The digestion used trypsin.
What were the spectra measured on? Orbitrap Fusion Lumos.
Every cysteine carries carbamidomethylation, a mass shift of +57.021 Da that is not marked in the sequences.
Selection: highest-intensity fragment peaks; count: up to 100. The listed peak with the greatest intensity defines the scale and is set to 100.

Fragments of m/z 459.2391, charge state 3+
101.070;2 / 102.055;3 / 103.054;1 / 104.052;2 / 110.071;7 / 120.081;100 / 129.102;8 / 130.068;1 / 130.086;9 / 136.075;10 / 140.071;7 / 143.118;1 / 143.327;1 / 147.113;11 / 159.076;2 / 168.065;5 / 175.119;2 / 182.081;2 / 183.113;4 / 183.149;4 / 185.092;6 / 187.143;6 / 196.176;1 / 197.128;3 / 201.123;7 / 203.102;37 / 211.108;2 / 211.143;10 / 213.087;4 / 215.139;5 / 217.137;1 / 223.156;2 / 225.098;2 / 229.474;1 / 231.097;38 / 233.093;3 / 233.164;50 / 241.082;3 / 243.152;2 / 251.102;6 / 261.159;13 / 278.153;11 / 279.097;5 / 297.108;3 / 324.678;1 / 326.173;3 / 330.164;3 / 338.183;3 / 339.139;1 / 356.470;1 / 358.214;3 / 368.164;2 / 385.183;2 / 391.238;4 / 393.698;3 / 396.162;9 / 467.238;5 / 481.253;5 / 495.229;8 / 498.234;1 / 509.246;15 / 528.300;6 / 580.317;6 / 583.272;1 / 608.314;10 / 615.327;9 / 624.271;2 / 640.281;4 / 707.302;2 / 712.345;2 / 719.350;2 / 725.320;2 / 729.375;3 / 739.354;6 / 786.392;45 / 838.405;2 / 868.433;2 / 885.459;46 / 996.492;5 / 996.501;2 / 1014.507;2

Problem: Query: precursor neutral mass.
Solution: Evaluating 3 × (m/z − 1.00728) gives 1374.695 Da.

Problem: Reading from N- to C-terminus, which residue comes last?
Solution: Residue: lysine (K).

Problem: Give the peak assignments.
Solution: y1 = 147.11 | y2 = 278.15 | y3 = 391.24 | y4 = 528.30 | y5 = 615.33 | y6 = 729.38 | y7 = 786.39 | y7++ = 393.70 | y8 = 885.46 | y9 = 1014.51 | b2 = 261.16 | y1-H2O = 129.10 | y1-NH3 = 130.09 | y6-NH3 = 712.35 | y7-NH3++ = 385.18 | y8-NH3 = 868.43 | y9-H2O = 996.49 | b2-H2O = 243.15 | a2 = 233.16 | int LT-CO = 187.14 | int LT-H2O = 197.13 | int TE-CO = 203.10 | int TE-H2O = 213.09 | int LT = 215.14 | int SH = 225.10 | int TE = 231.10 | int TEV = 330.16 | int SHI = 338.18 | int NSH = 339.14 | int GNSH = 396.16 | immonium E = 102.06 | immonium M = 104.05 | immonium H = 110.07 | immonium F = 120.08

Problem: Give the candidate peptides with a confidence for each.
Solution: FLTEVGNSHIMK [99%]

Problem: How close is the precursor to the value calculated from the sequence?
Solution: Theoretical m/z = 459.2395, thus error = -0.8 ppm.

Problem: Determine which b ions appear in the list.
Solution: b2.

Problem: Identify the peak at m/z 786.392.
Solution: That's y7 at m/z 786.392, in other words the last 7 residues (GNSHIMK), charge 1+.

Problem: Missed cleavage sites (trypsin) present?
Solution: No site was missed.